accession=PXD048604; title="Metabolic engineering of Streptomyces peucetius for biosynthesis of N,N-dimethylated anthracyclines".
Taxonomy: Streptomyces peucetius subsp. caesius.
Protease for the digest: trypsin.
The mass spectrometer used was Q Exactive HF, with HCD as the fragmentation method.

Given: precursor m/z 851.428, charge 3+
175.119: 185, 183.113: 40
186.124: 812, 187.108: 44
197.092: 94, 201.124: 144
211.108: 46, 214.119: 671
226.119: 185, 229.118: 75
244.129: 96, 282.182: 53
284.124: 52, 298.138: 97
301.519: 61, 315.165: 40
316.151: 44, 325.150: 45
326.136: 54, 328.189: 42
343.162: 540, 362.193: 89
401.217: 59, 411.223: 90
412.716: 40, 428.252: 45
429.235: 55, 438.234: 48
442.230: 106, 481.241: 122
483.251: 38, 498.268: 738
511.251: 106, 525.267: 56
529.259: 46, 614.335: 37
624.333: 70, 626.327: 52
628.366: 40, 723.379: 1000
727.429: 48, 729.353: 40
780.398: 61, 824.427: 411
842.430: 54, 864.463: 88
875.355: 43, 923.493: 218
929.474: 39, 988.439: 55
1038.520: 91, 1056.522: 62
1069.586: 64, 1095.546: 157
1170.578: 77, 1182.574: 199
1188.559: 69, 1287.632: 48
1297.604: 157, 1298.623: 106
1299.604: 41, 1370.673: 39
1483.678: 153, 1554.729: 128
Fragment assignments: 175.119 (y(1)) | 183.113 (int SI-H2O) | 186.124 (a(2)) | 187.108 (int VS) | 197.092 (b(2)-NH3) | 201.124 (int SI) | 211.108 (int VE-H2O) | 214.119 (b(2)) | 226.119 (int PQ) | 229.118 (int VE) | 244.129 (int DK) | 298.138 (int EVS-H2O) | 315.165 (a(3)) | 316.151 (int EVS) | 325.150 (b(3)-H2O) | 326.136 (b(3)-NH3) | 328.189 (int VEV) | 343.162 (b(3)) | 362.193 (y(6) 2+) | 401.217 (y(3)) | 412.716 (y(7) 2+) | 428.252 (int IDKA) | 429.235 (int EVSI) | 442.230 (b(4)) | 481.241 (y(4)-NH3) | 498.268 (y(4)) | 511.251 (b(5)-H2O) | 529.259 (b(5)) | 624.333 (b(6)-H2O) | 626.327 (y(5)) | 723.379 (y(6)) | 824.427 (y(7)) | 923.493 (y(8)) | 1038.520 (y(9)) | 1069.586 (b(10)) | 1095.546 (y(10)) | 1182.574 (y(11)) | 1297.604 (y(12)) | 1483.678 (y(13)) | 1554.729 (y(14))
Candidate: NVEVSIIDKAWDSGDVTPQPPER [secure]
PTMs: none; Theoretical neutral mass: 2551.2554 Da; Explained intensity: 85%; Bond coverage: 17 of 22; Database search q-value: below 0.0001; Residues whose order the peaks leave open: N1-V2, I6-K9, P21-E22